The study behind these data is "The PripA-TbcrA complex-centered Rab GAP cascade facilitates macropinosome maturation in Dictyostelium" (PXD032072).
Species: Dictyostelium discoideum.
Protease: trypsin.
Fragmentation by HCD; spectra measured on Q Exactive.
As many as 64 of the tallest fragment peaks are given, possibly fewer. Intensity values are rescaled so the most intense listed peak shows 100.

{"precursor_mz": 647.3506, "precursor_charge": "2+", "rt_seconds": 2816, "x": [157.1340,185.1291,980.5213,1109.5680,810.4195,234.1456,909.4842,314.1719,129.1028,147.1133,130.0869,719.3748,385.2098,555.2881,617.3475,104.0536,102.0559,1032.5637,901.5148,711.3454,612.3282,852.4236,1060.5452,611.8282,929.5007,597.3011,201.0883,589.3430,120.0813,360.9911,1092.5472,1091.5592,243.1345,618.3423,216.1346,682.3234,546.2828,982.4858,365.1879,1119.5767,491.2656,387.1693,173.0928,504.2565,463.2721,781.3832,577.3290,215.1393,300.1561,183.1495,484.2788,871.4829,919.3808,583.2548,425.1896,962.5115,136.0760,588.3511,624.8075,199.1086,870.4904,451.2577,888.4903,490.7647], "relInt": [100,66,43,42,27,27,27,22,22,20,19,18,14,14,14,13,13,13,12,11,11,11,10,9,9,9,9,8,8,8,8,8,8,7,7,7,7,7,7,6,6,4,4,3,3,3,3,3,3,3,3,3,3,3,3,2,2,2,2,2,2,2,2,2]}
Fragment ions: no assignments
Shortlist: no confident match